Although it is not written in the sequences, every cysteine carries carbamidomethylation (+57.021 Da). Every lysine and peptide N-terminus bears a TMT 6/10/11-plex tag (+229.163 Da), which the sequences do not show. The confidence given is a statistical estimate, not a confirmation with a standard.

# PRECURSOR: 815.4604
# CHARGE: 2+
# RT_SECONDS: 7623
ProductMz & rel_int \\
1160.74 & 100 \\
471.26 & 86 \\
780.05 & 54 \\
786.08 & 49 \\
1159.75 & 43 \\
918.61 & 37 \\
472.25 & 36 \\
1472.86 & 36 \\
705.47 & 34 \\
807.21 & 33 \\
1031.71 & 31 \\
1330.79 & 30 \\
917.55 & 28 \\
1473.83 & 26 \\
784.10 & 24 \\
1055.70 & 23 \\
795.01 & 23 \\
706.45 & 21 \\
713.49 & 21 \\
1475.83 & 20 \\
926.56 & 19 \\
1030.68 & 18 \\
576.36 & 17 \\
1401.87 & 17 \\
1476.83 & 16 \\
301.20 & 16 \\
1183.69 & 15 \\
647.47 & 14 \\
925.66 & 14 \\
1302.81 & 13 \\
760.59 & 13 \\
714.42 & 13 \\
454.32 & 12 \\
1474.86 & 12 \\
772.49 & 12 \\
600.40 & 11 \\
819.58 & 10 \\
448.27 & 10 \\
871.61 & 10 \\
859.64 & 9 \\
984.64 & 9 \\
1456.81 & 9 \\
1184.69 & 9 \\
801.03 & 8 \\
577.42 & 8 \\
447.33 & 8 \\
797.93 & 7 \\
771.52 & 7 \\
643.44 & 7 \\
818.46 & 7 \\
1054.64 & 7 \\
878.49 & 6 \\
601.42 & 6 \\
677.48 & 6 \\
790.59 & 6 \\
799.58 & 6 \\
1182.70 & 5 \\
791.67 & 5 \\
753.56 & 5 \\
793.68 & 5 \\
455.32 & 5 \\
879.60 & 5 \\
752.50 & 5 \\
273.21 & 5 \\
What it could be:
1) AFQELVLEPAQR	very high, 99%
Formula: C71[13C]4H121N18[15N]O21
Theoretical neutral mass: 1628.9089 Da
Mass error: -1.6 ppm
Share of listed intensity explained: 34%
Bonds covered: 8 of 11
Protein match: Neurobeachin-like protein 2 (NBEAL2, Q6ZNJ1)
Location: 1765-1776
Measured neutral mass: 1628.906 Da
Stretches of unproven order: P9-R12
Assigned peaks: {"273.21": "a1", "301.20": "b1", "448.27": "b2", "454.32": "y4-17 or y8-18^2", "471.26": "y4", "472.25": "y4 M+1", "576.36": "b3", "577.42": "b3 M+1", "600.40": "y5", "677.48": "a4", "705.47": "b4", "713.49": "y6", "714.42": "y6 M+1", "790.59": "a5", "818.46": "b5", "917.55": "b6", "925.66": "y8", "1030.68": "b7", "1054.64": "y9", "1159.75": "b8", "1182.70": "y10"}

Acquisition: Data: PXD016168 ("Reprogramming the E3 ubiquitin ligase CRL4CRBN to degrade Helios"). Species sampled: Homo sapiens. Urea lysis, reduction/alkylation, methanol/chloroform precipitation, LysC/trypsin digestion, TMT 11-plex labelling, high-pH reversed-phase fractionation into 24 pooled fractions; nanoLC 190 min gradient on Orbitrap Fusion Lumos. Sample conditions: run type: fraction series; strain: Jurkat; material: cells; health: T-cell acute lymphoblastic leukemia cell line; time: 4 hours; tmt channels: vehicle (DMSO) x3, ALV1 1 µM, ALV2 1 µM; fraction: 24. For digestion, trypsin was used. Instrument: Orbitrap Fusion Lumos; fragmentation: CID. MS2 resolution: low (0.5 m/z tolerance).